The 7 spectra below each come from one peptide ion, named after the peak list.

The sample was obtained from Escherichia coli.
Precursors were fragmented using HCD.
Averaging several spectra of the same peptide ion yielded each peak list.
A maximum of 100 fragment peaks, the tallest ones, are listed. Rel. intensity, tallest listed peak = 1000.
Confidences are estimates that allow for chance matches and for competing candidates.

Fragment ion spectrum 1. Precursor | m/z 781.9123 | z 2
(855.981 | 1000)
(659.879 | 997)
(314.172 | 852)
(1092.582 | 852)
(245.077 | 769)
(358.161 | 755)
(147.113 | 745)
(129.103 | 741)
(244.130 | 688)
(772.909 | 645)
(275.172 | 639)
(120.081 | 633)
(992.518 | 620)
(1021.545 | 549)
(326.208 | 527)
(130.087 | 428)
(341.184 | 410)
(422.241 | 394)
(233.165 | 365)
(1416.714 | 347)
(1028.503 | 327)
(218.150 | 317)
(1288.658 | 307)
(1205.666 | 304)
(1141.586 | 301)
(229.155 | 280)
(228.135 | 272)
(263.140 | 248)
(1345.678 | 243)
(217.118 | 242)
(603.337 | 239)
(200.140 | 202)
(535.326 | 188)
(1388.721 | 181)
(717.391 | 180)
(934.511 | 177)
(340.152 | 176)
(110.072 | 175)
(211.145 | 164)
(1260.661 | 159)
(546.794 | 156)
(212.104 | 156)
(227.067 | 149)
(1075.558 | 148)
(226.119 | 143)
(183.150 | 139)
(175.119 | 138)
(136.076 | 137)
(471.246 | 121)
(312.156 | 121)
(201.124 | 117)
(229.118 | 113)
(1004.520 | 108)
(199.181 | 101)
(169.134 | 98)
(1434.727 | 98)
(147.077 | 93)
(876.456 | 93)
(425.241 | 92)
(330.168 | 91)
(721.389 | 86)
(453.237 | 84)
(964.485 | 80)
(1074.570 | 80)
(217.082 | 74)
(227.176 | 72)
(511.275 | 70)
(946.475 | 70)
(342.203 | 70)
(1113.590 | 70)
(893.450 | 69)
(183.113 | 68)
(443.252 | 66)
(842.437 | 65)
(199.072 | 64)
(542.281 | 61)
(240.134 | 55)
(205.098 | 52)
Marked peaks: 147.113 [y1 +K] | 218.150 [y2 +A] | 275.172 [y3 +G] | 422.241 [y4 +F] | 535.326 [y5 +L] | 721.389 [y7 +GE] | 934.511 [y9 +GR] | 1021.545 [y10 +S] | 511.275 [y10++] | 1092.582 [y11 +A] | 546.794 [y11++] | 1205.666 [y12 +L] | 603.337 [y12++] | 659.879 [y13++ +L] | 717.391 [y14++ +D] | 245.077 [b2 +ED] | 358.161 [b3 +L] | 471.246 [b4 +L] | 542.281 [b5 +A] | 842.437 [b8 +SGR] | 1028.503 [b10 +GE] | 1141.586 [b11 +L] | 1288.658 [b12 +F] | 1345.678 [b13 +G] | 1416.714 [b14 +A] | 129.103 [y1-H2O] | 130.087 [y1-NH3] | 200.140 [y2-H2O] | 201.124 [y2-NH3] | 1004.520 [y10-NH3] | 1074.570 [y11-H2O] | 1075.558 [y11-NH3] | 227.067 [b2-H2O] | 340.152 [b3-H2O] | 453.237 [b4-H2O] | 217.082 [a2] | 330.168 [a3] | 443.252 [a4] | 1113.590 [a11] | 1260.661 [a12] | 1388.721 [a14] | 772.909 [parent-H2O++] | 199.181 [int(LL-CO)] | 205.098 [int(FG)] | 227.176 [int(LL)] | 229.118 [int(DL)] | 342.203 [int(DLL)] | 120.081 [imm. F]
Putative IDs:
1) EDLLASGRGELFGAK: very high
Molecular formula: C68H111N19O23; Explained intensity: 65%; Bond coverage: 12 of 14; Order not shown by the fragments: G7-R8, G9-E10

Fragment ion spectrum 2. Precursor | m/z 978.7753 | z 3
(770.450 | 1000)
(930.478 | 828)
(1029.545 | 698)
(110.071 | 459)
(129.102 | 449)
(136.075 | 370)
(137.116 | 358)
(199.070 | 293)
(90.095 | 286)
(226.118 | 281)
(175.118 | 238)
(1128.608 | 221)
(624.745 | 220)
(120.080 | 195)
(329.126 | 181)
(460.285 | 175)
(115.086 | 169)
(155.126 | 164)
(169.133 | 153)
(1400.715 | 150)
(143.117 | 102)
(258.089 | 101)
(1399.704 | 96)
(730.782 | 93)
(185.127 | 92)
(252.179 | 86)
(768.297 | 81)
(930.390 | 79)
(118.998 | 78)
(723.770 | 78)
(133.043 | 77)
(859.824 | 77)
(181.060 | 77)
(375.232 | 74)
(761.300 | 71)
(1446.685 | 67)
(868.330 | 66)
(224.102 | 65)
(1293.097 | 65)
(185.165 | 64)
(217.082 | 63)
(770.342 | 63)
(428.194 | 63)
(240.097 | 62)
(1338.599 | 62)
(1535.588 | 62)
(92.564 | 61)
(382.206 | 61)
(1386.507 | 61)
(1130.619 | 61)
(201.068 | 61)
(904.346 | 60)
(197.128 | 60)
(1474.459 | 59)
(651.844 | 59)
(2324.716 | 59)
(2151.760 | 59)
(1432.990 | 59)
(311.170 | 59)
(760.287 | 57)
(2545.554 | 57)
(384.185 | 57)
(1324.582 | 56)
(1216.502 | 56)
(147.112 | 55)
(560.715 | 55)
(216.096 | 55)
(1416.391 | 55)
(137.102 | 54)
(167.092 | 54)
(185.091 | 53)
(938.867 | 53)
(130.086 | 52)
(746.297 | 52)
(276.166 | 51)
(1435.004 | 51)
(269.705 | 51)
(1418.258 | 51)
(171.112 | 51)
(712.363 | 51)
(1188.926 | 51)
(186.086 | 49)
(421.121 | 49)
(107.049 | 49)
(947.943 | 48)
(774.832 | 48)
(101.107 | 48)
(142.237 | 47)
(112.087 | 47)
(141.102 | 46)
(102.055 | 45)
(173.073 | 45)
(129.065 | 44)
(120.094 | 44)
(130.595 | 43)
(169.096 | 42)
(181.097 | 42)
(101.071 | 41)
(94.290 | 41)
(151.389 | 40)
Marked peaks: 175.118 [y1 +R] | 276.166 [y2 +T] | 460.285 [y4 +AI] | 770.450 [y7 +PVN] | 930.478 [y8 +C(cam)] | 1029.545 [y9 +V] | 1128.608 [y10 +V] | 651.844 [y12++ +CA] | 1399.704 [y13 +P] | 217.082 [b2 +ES] | 1535.588 [b13] | 768.297 [b13++] | 868.330 [b15++ +PC] | 199.070 [b2-H2O] | 723.770 [b12-H2O++] | 859.824 [b15-NH3++] | 102.055 [a1] | 311.170 [int(PVN)] | 382.206 [int(PVNA)] | 384.185 [int(SAPQ)] | 101.071 [imm. Q] | 110.071 [imm. H] | 112.087 [imm. R-NH3] | 133.043 [imm. C(cam)] | 1400.715 [y13 M+1]
Putative IDs:
1) ESAPQLC(cam)HHC(cam)EDAPCAVVC(cam)PVNAITR: high
Molecular formula: C120H192N38O40S4; Explained intensity: 44%; Bond coverage: 11 of 25; Order not shown by the fragments: E1-S2, A3-A13, P20-N22, A23-I24

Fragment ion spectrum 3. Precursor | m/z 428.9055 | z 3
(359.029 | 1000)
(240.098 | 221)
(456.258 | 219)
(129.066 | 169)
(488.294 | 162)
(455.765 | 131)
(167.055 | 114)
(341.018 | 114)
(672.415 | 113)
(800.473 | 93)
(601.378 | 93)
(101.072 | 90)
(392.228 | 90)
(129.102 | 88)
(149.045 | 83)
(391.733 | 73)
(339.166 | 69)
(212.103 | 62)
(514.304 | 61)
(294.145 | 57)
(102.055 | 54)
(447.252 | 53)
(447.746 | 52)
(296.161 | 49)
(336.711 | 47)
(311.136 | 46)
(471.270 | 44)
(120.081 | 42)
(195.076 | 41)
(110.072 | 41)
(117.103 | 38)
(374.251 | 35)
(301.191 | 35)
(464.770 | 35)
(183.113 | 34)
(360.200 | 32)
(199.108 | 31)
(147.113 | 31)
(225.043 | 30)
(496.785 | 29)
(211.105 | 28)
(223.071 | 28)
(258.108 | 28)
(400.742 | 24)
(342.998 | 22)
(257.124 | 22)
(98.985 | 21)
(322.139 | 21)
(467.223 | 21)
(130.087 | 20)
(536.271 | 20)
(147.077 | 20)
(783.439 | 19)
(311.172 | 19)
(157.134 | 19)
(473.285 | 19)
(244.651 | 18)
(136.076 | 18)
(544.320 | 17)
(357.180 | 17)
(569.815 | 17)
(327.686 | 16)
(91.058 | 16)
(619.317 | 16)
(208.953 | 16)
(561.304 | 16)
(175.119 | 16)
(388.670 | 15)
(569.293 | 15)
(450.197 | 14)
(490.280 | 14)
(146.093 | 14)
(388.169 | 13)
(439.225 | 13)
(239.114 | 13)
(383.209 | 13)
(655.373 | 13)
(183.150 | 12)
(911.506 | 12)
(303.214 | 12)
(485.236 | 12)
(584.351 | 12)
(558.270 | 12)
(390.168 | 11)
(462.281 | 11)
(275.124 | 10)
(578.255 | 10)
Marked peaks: 147.113 [y1 +K] | 303.214 [y2 +R] | 374.251 [y3 +A] | 488.294 [y4 +N] | 244.651 [y4++] | 601.378 [y5 +L] | 301.191 [y5++] | 672.415 [y6 +A] | 336.711 [y6++] | 800.473 [y7 +Q] | 400.742 [y7++] | 464.770 [y8++ +Q] | 514.304 [y9++ +V] | 258.108 [b2 +EQ] | 357.180 [b3 +V] | 485.236 [b4 +Q] | 129.102 [y1-H2O] | 130.087 [y1-NH3] | 471.270 [y4-NH3] | 584.351 [y5-NH3] | 392.228 [y7-NH3++] | 911.506 [y8-NH3] | 456.258 [y8-NH3++] | 240.098 [b2-H2O] | 339.166 [b3-H2O] | 467.223 [b4-H2O] | 102.055 [a1] | 101.072 [imm. Q]
Putative IDs:
1) EQVQQALNARK: very high
Molecular formula: C53H93N19O18; Explained intensity: 37%; Bond coverage: 9 of 10; Order not shown by the fragments: E1-Q2

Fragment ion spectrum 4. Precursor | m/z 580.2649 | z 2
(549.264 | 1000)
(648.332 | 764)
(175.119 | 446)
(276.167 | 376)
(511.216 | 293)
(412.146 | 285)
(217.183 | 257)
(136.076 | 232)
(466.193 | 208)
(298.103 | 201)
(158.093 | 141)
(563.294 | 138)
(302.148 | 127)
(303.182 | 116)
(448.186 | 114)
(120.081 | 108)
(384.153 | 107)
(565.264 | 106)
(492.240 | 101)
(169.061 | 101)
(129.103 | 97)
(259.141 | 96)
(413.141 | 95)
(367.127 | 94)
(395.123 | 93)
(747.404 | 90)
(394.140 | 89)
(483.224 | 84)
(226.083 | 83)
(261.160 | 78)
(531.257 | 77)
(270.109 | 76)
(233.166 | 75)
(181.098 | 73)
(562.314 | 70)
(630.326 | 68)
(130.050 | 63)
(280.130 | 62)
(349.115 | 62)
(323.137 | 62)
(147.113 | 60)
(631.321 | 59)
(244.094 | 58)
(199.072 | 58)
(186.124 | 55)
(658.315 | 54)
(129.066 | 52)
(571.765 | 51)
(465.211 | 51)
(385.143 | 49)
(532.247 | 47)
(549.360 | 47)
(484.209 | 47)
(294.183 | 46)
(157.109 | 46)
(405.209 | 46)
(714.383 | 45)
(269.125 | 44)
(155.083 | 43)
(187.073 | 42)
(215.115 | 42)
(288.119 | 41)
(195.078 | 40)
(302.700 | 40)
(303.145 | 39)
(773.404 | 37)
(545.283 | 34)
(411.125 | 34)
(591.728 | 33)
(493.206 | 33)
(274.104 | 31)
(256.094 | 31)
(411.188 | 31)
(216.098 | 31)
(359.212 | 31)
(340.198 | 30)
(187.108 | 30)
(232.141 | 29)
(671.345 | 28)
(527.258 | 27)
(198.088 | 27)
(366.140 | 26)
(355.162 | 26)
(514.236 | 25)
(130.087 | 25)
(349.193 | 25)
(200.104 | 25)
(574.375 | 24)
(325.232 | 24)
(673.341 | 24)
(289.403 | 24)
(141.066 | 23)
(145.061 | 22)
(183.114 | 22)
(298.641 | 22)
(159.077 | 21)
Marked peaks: 175.119 [y1 +R] | 276.167 [y2 +T] | 405.209 [y3 +E] | 492.240 [y4 +S] | 549.264 [y5 +G] | 648.332 [y6 +V] | 747.404 [y7 +V] | 169.061 [b2 +E(pyro)G] | 298.103 [b3 +E] | 157.109 [y1-H2O] | 158.093 [y1-NH3] | 259.141 [y2-NH3] | 531.257 [y5-H2O] | 630.326 [y6-H2O] | 395.123 [b4-H2O] | 141.066 [a2] | 270.109 [a3] | 145.061 [int(GS)] | 159.077 [int(GE-CO)] | 187.073 [int(GE)] | 256.094 [int(GSE-H2O)] | 274.104 [int(GSE)]
Putative IDs:
1) E(pyro)GEN(deam)VVGSETR: very high
Molecular formula: C46H74N14O21; Explained intensity: 44%; Bond coverage: 9 of 10; Order not shown by the fragments: E1-G2

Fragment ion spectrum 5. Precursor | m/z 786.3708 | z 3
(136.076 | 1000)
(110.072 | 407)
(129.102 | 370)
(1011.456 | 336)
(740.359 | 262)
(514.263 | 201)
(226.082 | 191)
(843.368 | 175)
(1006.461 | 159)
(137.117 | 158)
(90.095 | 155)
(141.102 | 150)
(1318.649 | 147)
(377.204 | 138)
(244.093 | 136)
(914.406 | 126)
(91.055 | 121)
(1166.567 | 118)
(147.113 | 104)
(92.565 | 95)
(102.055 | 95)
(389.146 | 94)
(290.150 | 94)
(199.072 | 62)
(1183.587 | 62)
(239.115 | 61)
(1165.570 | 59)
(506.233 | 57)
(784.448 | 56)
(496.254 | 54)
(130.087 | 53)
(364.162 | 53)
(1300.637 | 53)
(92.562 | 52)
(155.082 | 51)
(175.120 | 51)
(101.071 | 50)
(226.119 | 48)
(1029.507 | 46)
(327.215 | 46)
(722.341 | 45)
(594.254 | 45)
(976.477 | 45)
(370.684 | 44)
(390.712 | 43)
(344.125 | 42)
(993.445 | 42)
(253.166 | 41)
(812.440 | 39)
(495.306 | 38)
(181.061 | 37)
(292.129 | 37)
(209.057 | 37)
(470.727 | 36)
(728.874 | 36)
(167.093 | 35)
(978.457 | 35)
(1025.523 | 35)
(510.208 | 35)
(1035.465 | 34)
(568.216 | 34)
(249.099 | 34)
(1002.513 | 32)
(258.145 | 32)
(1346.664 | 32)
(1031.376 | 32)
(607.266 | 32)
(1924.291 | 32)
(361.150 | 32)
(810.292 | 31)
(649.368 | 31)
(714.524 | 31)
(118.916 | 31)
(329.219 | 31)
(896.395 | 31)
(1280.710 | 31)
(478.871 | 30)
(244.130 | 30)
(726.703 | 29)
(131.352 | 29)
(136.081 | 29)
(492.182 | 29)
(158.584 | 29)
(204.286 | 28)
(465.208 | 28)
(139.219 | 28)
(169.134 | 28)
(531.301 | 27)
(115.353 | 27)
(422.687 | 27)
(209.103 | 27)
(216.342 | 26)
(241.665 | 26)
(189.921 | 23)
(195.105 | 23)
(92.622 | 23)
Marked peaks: 147.113 [y1 +K] | 377.204 [y3 +TE] | 514.263 [y4 +H] | 740.359 [y6 +PE] | 370.684 [y6++] | 843.368 [y7 +C] | 914.406 [y8 +A] | 1011.456 [y9 +P] | 506.233 [y9++] | 244.093 [b2 +EN] | 1029.507 [b9] | 1183.587 [b11 +PG] | 129.102 [y1-H2O] | 130.087 [y1-NH3] | 258.145 [y2-H2O] | 496.254 [y4-H2O] | 896.395 [y8-H2O] | 993.445 [y9-H2O] | 607.266 [y11-H2O++] | 226.082 [b2-H2O] | 389.146 [b3-H2O] | 1165.570 [b11-H2O] | 1166.567 [b11-NH3] | 102.055 [a1] | 155.082 [int(PG)] | 226.119 [int(APG)] | 239.115 [int(HT)] | 292.129 [int(YQ)] | 327.215 [int(GIR)] | 364.162 [int(PEH)] | 465.208 [int(PEHT)] | 594.254 [int(PEHTE)] | 101.071 [imm. Q] | 110.072 [imm. H] | 136.076 [imm. Y]
Putative IDs:
1) ENYQGIRPAPGYPACPEHTEK: very high
Molecular formula: C103H153N29O33S; Explained intensity: 62%; Bond coverage: 10 of 20; Order not shown by the fragments: E1-N2, Y3-A9, P10-G11, P16-E17, T19-E20

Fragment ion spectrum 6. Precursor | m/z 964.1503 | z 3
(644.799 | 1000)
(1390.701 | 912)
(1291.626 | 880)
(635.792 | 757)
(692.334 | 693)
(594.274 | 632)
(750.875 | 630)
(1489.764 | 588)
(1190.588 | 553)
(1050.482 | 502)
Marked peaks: 1190.588 [y10] | 1291.626 [y11 +T] | 1390.701 [y12 +V] | 1489.764 [y13 +V] | 1050.482 [b9] | 594.274 [b10++ +H] | 644.799 [b11++ +T] | 750.875 [b13++ +IV] | 635.792 [b11-H2O++] | 692.334 [b12-H2O++]
Putative IDs:
1) DRSLSAQYEHTIVVTDNGC(cam)EILTLR: high
Molecular formula: C122H200N36O43S; Explained intensity: 100%; Bond coverage: 7 of 24; Order not shown by the fragments: D1-E9, D16-R25

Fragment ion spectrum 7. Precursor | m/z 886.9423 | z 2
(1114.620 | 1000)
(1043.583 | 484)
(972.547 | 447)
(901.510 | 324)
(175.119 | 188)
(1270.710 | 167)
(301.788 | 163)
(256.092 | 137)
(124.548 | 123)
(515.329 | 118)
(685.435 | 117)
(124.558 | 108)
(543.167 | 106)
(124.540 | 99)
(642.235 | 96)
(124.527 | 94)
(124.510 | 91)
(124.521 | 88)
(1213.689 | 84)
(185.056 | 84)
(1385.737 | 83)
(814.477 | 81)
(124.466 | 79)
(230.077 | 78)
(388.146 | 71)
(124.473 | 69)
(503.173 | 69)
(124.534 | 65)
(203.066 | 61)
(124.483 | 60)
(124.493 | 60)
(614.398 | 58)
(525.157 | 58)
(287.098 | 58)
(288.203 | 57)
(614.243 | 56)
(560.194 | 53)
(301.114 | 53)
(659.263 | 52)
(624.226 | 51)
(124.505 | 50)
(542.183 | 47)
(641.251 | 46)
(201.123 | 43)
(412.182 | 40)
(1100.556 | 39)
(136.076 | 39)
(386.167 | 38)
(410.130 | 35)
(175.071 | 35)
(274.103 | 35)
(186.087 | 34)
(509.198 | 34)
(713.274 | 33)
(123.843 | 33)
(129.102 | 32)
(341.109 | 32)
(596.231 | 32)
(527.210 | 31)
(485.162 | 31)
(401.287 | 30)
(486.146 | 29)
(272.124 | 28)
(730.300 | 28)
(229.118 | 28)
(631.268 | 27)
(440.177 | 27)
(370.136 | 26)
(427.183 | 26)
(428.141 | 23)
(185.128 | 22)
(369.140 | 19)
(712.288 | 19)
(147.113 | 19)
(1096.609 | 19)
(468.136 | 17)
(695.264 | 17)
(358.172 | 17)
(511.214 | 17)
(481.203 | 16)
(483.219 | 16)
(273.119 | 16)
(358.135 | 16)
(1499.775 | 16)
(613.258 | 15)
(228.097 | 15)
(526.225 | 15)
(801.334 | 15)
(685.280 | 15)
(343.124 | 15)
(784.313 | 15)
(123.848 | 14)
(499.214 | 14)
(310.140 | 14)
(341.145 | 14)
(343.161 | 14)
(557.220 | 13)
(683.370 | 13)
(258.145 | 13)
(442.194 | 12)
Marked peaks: 175.119 [y1 +R] | 288.203 [y2 +L] | 401.287 [y3 +L] | 515.329 [y4 +N] | 614.398 [y5 +V] | 685.435 [y6 +A] | 814.477 [y7 +E] | 901.510 [y8 +S] | 972.547 [y9 +A] | 1043.583 [y10 +A] | 1114.620 [y11 +A] | 1213.689 [y12 +V] | 1270.710 [y13 +G] | 1385.737 [y14 +D] | 1499.775 [y15 +N] | 203.066 [b2 +DS] | 274.103 [b3 +A] | 388.146 [b4 +N] | 503.173 [b5 +D] | 560.194 [b6 +G] | 659.263 [b7 +V] | 730.300 [b8 +A] | 801.334 [b9 +A] | 1096.609 [y11-H2O] | 185.056 [b2-H2O] | 256.092 [b3-H2O] | 370.136 [b4-H2O] | 485.162 [b5-H2O] | 486.146 [b5-NH3] | 542.183 [b6-H2O] | 543.167 [b6-NH3] | 641.251 [b7-H2O] | 642.235 [b7-NH3] | 712.288 [b8-H2O] | 713.274 [b8-NH3] | 784.313 [b9-NH3] | 175.071 [a2] | 631.268 [a7] | 186.087 [int(AN)] | 230.077 [int(ND)] | 272.124 [int(DGV)] | 273.119 [int(SAN)] | 287.098 [int(NDG)] | 301.114 [int(AND)] | 343.161 [int(DGVA)] | 358.135 [int(ANDG)] | 386.167 [int(NDGV)]
Putative IDs:
1) DSANDGVAAASEAVNLLR: very high
Molecular formula: C72H121N23O29; Explained intensity: 69%; Bond coverage: 16 of 17; Order not shown by the fragments: D1-S2